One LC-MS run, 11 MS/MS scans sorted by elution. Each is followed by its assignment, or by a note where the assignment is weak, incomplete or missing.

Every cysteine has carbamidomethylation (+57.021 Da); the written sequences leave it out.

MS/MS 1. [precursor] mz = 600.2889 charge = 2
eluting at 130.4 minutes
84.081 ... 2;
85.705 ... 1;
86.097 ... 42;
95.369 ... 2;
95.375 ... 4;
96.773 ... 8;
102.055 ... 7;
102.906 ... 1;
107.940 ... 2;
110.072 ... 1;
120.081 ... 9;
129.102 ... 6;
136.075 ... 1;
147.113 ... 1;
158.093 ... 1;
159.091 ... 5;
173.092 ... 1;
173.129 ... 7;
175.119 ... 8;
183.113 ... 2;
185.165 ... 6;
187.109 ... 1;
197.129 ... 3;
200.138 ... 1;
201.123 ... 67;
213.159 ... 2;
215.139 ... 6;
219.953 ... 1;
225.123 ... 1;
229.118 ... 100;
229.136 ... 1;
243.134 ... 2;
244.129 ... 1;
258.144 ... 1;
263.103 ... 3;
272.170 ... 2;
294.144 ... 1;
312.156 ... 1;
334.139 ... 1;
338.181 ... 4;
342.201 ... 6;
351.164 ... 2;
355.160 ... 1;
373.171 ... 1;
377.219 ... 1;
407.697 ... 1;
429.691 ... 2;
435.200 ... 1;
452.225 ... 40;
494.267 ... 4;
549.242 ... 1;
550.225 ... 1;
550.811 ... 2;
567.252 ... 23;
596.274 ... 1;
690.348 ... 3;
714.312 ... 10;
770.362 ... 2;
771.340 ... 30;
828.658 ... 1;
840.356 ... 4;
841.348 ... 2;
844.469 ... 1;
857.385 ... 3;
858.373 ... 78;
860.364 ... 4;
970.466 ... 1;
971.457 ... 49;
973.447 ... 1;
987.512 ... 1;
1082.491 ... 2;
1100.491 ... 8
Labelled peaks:
86.097: L/I immonium
102.055: E immonium
120.081: F immonium
136.075: Y immonium
158.093: y_1-NH3
175.119: y_1
201.123: a_2
215.139: int(EI-CO)
225.123: int(EI-H2O)
229.118: b_2
243.134: int(EI)
258.144: int(ISG)
263.103: int(FN(deam))
338.181: y_2
342.201: b_3
429.691: y_7++
435.200: y_3-NH3
452.225: y_3
549.242: y_4-H2O
550.225: y_4-NH3
567.252: y_4
771.340: y_6
840.356: y_7-H2O
841.348: y_7-NH3
858.373: y_7
971.457: y_8
1082.491: y_9-H2O
1100.491: y_9
Peptide matches:
* VEISGFN(deam)NYR [99%]
Mods: deamidation on N7; Calculated monoisotopic mass: 1198.5619 Da; Precursor mass error: +1.2 ppm; Stretches of unproven order: G5-F6

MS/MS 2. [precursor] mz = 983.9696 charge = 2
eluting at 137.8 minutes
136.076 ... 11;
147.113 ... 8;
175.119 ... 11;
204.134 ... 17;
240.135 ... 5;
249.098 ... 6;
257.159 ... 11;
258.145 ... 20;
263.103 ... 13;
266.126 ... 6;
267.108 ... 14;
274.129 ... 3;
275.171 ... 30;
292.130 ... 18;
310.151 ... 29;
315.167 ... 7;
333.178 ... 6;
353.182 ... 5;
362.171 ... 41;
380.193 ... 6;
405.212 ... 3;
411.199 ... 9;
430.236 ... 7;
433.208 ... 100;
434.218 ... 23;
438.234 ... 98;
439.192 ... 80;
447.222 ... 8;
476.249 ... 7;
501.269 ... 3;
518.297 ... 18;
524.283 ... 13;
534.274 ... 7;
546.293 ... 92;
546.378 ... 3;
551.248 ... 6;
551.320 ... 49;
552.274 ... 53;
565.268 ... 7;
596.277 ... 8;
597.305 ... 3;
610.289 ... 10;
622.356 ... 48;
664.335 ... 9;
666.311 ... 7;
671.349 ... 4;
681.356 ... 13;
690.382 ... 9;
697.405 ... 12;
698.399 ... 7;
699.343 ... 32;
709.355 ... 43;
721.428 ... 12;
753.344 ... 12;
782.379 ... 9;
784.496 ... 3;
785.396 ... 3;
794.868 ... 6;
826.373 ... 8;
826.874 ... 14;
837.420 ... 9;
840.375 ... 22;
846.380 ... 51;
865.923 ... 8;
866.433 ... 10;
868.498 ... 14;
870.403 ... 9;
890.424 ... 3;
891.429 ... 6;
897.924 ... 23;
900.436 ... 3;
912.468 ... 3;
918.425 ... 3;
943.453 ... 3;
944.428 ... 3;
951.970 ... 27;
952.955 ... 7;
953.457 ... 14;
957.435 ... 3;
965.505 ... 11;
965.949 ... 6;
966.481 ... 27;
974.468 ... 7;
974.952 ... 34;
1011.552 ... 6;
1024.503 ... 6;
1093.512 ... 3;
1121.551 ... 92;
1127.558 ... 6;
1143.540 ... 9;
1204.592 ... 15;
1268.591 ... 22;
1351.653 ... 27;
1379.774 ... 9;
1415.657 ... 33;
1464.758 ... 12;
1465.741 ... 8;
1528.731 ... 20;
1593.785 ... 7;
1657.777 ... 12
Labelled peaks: no assignments
Peptide matches: no confident match

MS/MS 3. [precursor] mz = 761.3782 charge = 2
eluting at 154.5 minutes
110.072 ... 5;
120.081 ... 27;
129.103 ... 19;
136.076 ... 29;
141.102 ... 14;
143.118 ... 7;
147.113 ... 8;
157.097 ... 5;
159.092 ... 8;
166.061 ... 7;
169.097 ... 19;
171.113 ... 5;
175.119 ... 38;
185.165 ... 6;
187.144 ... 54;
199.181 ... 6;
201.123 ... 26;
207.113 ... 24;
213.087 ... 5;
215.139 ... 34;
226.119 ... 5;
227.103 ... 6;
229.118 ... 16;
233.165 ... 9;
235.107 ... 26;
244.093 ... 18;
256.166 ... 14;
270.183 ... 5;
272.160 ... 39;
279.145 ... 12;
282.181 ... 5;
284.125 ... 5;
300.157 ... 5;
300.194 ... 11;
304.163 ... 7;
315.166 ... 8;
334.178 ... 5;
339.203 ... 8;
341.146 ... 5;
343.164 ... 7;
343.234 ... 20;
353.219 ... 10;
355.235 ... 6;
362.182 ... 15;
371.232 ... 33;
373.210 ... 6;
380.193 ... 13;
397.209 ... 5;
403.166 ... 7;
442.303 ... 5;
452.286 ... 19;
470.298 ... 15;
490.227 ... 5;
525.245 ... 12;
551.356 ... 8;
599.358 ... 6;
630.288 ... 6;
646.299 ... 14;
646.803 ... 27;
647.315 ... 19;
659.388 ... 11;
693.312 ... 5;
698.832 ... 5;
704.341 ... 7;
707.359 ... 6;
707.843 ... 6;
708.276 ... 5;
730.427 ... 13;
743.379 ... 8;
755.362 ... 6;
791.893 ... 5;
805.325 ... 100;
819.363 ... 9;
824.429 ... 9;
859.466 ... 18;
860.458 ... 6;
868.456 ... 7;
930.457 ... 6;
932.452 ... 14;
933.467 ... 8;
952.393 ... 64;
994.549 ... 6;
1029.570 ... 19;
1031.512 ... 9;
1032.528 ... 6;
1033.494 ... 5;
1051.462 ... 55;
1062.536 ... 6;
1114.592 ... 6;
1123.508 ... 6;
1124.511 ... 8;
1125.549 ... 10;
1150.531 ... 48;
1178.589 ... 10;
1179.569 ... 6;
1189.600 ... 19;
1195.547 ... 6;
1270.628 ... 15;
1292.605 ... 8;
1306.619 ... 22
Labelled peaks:
120.081: F immonium
175.119: y_1
201.123: b_2
270.183: int(VGI)
343.234: a_4
353.219: b_4-H2O
371.232: b_4
403.166: y_7++
442.303: a_5
452.286: b_5-H2O
470.298: b_5
551.356: b_6-H2O
708.276: y_6
805.325: y_7
952.393: y_8
1051.462: y_9
1150.531: y_10
Peptide matches:
* TVGIVVFPGSNCDR at M+1 [90%]
Mods: only the fixed ones; Calculated monoisotopic mass: 1519.7453 Da; Stretches of unproven order: T1-V2, G3-I4, G9-D13

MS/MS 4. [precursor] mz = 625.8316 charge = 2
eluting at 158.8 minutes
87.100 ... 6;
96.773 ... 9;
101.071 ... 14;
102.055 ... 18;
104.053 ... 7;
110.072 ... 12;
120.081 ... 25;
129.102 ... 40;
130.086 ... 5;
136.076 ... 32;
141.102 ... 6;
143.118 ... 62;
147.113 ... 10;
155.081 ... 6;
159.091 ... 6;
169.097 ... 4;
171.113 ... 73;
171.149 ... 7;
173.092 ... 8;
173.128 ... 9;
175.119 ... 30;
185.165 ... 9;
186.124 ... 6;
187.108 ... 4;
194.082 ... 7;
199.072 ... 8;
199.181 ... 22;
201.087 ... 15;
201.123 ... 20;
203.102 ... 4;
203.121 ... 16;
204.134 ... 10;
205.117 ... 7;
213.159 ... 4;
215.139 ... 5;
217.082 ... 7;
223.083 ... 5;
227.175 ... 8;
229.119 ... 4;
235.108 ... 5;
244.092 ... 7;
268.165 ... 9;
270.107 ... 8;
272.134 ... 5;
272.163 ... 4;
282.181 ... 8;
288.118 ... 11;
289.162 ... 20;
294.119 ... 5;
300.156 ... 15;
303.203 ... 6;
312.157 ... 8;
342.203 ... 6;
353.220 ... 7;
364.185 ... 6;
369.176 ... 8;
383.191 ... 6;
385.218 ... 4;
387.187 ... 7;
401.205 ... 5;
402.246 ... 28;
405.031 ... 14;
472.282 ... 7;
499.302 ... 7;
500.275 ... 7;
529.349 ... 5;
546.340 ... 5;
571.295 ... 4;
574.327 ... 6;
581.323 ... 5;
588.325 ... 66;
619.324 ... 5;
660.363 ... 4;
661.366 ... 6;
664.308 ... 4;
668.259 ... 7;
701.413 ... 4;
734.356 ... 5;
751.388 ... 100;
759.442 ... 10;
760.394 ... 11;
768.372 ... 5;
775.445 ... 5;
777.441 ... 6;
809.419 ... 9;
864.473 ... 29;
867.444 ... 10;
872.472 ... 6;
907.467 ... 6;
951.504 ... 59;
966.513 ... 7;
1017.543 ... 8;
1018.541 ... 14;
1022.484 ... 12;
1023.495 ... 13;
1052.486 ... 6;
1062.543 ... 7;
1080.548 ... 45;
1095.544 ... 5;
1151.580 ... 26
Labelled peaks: no assignments
Peptide matches: unknown

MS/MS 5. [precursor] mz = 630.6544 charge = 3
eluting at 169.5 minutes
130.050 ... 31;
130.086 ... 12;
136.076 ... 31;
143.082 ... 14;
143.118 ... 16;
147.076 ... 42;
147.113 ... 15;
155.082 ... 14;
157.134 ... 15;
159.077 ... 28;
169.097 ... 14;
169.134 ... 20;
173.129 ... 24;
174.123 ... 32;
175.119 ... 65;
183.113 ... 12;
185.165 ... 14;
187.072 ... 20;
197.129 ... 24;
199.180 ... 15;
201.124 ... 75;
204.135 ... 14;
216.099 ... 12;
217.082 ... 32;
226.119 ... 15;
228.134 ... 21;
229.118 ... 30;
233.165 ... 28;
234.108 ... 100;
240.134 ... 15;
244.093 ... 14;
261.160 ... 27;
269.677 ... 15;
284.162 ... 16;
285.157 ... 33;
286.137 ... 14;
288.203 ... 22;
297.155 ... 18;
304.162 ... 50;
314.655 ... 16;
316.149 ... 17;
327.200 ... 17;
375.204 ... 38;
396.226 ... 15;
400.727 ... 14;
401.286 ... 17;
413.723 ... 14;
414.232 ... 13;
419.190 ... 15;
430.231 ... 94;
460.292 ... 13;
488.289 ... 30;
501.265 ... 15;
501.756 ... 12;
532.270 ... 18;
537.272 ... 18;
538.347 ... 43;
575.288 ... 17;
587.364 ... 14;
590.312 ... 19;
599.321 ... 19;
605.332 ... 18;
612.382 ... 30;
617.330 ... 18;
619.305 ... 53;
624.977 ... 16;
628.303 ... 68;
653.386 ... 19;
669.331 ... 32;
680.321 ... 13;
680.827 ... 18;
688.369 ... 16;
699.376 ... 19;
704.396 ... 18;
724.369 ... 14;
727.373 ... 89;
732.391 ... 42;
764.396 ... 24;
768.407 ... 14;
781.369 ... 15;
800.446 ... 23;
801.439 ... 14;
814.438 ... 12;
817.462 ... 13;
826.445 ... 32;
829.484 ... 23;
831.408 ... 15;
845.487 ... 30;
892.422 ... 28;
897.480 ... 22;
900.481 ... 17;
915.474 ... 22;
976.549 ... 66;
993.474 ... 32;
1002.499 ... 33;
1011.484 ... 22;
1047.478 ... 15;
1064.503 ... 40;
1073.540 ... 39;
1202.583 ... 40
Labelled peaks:
175.119: y_1
304.162: y_2
314.655: b_5++
316.149: int(SLD)
327.200: int(QVV)
413.723: b_7++
419.190: y_3
532.270: y_4
619.305: y_5
624.977: prec-NH3+++
628.303: b_5
699.376: a_6
727.373: b_6
732.391: y_6
826.445: b_7
892.422: y_7
897.480: b_8
993.474: y_8
1047.478: y_9-NH3
1064.503: y_9
Peptide matches:
* RDDLQVVATCLSLDER [99%]
Mods: only the fixed ones; Calculated monoisotopic mass: 1888.9313 Da; Precursor mass error: +5.3 ppm; Specificity: one end was not made by the enzyme; Stretches of unproven order: R1-Q5

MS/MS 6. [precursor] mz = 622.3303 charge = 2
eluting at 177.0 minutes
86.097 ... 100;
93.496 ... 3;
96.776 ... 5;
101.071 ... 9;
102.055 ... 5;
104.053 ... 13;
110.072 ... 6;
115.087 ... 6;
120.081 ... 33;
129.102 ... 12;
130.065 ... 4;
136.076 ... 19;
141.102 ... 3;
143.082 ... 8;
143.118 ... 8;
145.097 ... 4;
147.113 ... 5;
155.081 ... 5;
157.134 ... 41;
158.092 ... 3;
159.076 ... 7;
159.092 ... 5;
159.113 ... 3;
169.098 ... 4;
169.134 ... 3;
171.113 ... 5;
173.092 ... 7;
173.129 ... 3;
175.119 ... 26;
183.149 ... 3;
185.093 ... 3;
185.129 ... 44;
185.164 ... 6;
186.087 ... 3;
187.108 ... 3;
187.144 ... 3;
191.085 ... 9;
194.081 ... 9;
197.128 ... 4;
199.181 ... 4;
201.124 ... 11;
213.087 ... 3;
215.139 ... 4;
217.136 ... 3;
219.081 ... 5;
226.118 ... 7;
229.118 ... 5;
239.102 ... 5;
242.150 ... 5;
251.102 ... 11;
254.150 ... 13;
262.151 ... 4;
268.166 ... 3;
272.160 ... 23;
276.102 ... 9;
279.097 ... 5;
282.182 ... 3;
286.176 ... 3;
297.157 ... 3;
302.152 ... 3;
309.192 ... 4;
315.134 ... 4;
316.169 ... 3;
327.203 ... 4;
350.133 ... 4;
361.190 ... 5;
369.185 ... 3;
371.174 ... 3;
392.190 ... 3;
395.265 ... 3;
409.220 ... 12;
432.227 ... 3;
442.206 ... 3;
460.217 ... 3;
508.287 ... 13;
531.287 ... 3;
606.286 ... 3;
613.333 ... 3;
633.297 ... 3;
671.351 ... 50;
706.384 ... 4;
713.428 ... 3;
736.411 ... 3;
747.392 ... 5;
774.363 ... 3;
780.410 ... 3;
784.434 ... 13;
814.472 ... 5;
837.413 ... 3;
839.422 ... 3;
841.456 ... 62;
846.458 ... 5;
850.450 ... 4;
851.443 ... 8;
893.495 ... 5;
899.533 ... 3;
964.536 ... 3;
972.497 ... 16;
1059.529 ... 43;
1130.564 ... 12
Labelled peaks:
86.097: L/I immonium
104.053: M immonium
120.081: F immonium
136.076: Y immonium
143.118: int(GI-CO)
157.134: a_2
158.092: y_1-NH3
159.076: int(AS)
171.113: int(GI)
175.119: y_1
185.129: b_2
191.085: int(SM-CO)
219.081: int(SM)
254.150: b_3-H2O
262.151: y_2
272.160: b_3
276.102: int(SMG)
302.152: int(MGI)
392.190: y_3-NH3
409.220: y_3
432.227: a_5
460.217: b_5
508.287: y_4
671.351: y_5
784.434: y_6
841.456: y_7
972.497: y_8
1059.529: y_9
1130.564: y_10
Peptide matches:
* LASMGIYVFSR [99%]
Mods: none; Calculated monoisotopic mass: 1242.6431 Da; Precursor mass error: +2.4 ppm; Specificity: one end was not made by the enzyme; Stretches of unproven order: none

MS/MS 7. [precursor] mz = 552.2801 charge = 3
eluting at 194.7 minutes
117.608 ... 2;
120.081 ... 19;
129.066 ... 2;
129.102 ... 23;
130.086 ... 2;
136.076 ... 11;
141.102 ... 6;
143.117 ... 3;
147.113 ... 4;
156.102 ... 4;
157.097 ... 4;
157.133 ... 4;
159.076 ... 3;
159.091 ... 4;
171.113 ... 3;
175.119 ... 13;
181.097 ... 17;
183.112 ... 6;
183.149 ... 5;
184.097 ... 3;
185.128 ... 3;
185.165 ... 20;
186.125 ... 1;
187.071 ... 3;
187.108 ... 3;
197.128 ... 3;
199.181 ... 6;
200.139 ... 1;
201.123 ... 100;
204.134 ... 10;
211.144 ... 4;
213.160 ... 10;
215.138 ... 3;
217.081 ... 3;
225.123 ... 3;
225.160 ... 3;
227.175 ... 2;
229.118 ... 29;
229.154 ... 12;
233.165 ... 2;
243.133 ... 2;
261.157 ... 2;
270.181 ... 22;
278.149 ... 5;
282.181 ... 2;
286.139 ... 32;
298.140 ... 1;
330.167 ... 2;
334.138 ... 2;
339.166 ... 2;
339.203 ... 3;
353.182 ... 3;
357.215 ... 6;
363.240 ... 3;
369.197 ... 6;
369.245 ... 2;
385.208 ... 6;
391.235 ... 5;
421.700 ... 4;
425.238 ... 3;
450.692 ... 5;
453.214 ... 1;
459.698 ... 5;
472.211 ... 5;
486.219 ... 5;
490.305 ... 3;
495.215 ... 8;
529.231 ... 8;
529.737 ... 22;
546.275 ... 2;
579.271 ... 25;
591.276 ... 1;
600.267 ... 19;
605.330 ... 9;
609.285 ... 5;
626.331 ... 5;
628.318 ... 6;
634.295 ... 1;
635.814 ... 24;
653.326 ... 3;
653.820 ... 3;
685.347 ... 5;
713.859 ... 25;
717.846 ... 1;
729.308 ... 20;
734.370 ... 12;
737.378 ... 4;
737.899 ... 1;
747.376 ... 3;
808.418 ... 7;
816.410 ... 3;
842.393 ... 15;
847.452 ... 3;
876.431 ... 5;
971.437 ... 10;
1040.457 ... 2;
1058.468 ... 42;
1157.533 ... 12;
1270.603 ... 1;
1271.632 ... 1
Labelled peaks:
129.102: int(GV-CO)
143.117: int(LG-CO)
157.097: int(GV)
171.113: int(LG)
175.119: y_1
185.165: int(VI-CO)
201.123: a_2
213.160: int(VI)
215.138: int(LE-CO)
217.081: int(ES)
225.123: int(LE-H2O)
229.118: b_2
243.133: int(LE)
270.181: int(LGV)
286.139: b_3
330.167: int(LES)
357.215: a_4
385.208: b_4
472.211: y_3
529.737: y_8++
546.275: prec-H2O+++
579.271: y_9++
635.814: y_10++
685.347: y_11++
713.859: y_12++
1040.457: y_8-H2O
1058.468: y_8
1157.533: y_9
Peptide matches:
* DLGVIVNE(me)LESCHR [45%]
* DLGVIVNELE(me)SCHR [45%]

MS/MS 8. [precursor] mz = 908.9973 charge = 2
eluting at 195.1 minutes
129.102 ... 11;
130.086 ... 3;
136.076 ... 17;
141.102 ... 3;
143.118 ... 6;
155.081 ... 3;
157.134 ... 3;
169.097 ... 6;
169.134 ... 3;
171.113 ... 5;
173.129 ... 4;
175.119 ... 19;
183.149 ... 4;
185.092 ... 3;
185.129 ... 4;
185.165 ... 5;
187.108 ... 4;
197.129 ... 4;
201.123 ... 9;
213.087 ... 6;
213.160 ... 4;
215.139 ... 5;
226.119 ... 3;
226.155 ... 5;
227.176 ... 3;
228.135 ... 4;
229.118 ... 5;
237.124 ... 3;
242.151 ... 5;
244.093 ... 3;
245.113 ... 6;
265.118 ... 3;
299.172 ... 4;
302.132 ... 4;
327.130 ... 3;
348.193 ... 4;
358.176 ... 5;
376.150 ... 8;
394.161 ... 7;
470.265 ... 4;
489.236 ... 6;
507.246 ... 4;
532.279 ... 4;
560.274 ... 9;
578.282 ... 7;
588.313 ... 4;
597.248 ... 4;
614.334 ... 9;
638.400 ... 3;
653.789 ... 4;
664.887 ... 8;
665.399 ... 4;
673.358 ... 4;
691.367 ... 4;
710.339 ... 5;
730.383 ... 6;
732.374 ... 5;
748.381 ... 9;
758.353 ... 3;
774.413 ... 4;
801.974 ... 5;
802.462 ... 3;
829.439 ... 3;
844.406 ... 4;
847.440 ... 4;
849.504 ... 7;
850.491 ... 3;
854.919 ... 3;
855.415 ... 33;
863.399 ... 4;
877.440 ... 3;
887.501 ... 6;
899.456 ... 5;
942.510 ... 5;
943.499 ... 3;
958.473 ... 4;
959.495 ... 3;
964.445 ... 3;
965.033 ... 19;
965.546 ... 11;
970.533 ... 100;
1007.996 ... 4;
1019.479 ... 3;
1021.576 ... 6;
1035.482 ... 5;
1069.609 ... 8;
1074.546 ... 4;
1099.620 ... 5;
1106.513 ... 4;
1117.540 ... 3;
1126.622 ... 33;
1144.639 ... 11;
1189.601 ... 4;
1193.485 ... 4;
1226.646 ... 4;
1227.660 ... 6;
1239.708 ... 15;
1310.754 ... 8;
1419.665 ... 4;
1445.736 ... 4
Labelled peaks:
136.076: Y immonium
143.118: int(LG-CO)
155.081: int(PG)
157.134: int(LA-CO)
169.097: int(SV-H2O)
169.134: int(VP-CO)
171.113: int(LG)
175.119: y_1
185.129: int(LA)
187.108: int(SV)
197.129: int(VP)
213.087: b_2-H2O
226.119: int(PGA)
237.124: int(TY-CO)
242.151: int(ALG)
265.118: int(TY)
348.193: int(YLA)
376.150: b_3-H2O
394.161: b_3
489.236: b_4-H2O
507.246: b_4
560.274: b_5-H2O
578.282: b_5
673.358: b_6-H2O
691.367: b_6
730.383: b_7-H2O
829.439: b_8-H2O
970.533: y_10
1069.609: y_11
1126.622: y_12
1239.708: y_13
1310.754: y_14
Peptide matches:
* ETYLALGVPGASVAE(me)GIR [35%]

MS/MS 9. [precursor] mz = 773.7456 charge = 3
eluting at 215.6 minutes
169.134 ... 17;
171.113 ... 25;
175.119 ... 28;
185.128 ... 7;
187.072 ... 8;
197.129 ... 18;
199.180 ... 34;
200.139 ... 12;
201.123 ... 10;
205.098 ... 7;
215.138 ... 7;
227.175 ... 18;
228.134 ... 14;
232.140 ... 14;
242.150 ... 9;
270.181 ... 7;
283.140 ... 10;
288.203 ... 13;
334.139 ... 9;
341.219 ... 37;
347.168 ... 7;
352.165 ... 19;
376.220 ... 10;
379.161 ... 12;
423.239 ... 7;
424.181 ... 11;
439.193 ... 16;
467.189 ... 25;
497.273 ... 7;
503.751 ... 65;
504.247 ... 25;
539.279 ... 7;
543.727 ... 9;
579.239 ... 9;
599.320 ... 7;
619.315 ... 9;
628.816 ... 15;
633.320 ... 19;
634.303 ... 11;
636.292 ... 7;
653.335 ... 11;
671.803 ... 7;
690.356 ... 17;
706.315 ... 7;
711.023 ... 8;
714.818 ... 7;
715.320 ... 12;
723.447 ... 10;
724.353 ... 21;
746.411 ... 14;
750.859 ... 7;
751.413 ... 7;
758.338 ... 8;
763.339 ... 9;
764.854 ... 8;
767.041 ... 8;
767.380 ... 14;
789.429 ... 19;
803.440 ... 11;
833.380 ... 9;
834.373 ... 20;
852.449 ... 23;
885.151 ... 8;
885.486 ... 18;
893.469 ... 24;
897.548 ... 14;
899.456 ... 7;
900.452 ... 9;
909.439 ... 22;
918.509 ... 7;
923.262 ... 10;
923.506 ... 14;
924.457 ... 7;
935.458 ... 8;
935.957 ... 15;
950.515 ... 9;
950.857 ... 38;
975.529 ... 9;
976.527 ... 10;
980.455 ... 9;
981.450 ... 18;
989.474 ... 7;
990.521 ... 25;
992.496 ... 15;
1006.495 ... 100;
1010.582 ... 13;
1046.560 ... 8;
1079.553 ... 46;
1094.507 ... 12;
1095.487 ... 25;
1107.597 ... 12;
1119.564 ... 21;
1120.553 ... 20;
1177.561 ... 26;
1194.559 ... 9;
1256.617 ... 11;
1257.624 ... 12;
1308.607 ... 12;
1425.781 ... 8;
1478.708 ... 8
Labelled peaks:
199.180: a_2
200.139: y_2-H2O
201.123: y_2-NH3
227.175: b_2
270.181: int(VGL)
283.140: int(PGQ)
341.219: b_3
376.220: y_4
503.751: y_10++
539.279: y_5
636.292: y_6-NH3
653.335: y_6
723.447: b_7-H2O
724.353: y_7
897.548: b_9
909.439: y_9
924.457: y_19-NH3++
989.474: y_10-NH3
1006.495: y_10
1120.553: y_11
1177.561: y_12
1308.607: y_13
1478.708: y_15
Peptide matches:
* IINITSVVGLMGNPGQANYSAAK at M+1 [99%]
Mods: none; Calculated monoisotopic mass: 2317.2100 Da; Stretches of unproven order: I4-V8, G15-Q16, S20-K23

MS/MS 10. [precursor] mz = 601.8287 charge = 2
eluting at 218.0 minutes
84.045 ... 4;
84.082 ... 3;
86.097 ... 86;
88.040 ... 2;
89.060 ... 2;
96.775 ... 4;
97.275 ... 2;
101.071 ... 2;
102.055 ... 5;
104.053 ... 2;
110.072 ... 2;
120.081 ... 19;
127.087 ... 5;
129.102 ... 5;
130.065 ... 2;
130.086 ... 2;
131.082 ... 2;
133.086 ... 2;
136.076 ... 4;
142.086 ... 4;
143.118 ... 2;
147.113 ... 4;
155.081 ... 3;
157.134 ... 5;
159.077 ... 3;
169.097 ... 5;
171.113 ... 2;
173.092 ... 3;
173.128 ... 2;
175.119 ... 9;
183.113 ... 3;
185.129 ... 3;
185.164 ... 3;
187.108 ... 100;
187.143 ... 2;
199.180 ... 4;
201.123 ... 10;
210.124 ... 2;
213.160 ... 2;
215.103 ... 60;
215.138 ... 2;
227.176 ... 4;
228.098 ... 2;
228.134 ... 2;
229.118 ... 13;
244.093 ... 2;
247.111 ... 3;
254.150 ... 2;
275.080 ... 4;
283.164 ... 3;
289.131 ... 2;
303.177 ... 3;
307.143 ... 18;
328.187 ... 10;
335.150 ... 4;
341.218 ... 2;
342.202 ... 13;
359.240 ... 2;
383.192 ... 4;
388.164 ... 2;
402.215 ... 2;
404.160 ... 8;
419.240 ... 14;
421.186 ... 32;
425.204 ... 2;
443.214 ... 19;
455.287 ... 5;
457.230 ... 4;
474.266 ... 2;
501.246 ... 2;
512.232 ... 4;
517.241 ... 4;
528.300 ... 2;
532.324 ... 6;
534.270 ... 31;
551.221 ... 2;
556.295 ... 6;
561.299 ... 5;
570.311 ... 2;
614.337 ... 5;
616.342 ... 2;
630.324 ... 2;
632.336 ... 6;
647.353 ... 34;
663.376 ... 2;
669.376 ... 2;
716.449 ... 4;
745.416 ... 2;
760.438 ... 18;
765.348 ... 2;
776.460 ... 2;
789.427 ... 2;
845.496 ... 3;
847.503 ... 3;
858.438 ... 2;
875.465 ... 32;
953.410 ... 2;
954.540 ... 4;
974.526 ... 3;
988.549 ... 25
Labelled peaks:
84.082: K-NH3 immonium
86.097: L/I immonium
88.040: a_1
129.102: y_1-H2O
130.086: y_1-NH3
147.113: y_1
185.164: int(VL-CO)
187.108: a_2
199.180: int(IL-CO)
201.123: int(LD-CO)
213.160: int(VL)
215.103: b_2
227.176: int(IL)
228.134: int(LN)
229.118: int(LD)
275.080: int(NC)
289.131: y_2-H2O
307.143: y_2
328.187: b_3
341.218: int(LLN)
342.202: int(LDI)
388.164: int(LNC)
404.160: y_3-NH3
421.186: y_3
425.204: b_4-H2O
443.214: b_4
455.287: int(LDIL)
501.246: int(LLNC)
517.241: y_4-NH3
528.300: a_5
534.270: y_4
556.295: b_5
630.324: y_5-NH3
647.353: y_5
669.376: b_6
760.438: y_6
858.438: y_7-NH3
875.465: y_7
988.549: y_8
Peptide matches:
* DVLDILLNCK [99%]
Mods: only the fixed ones; Calculated monoisotopic mass: 1201.6377 Da; Precursor mass error: +4.3 ppm; Specificity: one end was not made by the enzyme; Stretches of unproven order: D1-V2

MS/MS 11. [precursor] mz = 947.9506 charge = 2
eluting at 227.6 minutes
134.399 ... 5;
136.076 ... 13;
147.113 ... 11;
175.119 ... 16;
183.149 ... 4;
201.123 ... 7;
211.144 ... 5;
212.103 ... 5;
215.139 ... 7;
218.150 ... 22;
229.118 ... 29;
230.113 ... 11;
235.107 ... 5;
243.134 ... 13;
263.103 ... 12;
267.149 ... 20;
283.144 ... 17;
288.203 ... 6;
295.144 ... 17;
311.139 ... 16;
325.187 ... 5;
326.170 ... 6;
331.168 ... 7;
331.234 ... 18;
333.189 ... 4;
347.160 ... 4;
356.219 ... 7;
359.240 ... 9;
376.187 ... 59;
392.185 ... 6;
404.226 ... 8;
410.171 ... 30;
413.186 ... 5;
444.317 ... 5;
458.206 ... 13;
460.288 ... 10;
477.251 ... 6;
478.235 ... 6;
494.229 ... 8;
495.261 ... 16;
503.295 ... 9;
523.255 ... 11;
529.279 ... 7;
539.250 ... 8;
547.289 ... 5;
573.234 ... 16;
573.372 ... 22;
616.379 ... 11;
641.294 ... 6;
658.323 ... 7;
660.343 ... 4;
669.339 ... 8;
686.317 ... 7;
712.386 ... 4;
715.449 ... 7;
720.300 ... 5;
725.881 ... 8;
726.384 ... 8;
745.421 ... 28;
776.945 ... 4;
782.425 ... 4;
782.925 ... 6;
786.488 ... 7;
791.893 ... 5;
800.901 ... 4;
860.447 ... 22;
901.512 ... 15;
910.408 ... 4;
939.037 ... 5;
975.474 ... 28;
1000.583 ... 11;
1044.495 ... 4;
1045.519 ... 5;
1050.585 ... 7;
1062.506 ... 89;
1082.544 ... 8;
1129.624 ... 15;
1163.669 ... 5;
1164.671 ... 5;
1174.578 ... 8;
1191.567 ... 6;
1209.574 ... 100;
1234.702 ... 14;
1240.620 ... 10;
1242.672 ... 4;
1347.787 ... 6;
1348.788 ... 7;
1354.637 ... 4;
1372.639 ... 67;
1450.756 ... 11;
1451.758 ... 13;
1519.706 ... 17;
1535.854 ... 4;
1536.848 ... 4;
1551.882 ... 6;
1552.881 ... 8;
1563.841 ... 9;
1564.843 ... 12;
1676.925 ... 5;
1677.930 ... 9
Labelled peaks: no assignments
Peptide matches: no confident match

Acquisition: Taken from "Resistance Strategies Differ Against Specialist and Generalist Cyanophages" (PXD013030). Experimental condition: organism: Synechococcus; treatment: cyanophage infection. Enzymatic digestion was performed using trypsin. Mass spectrometer Q Exactive, fragmentation HCD.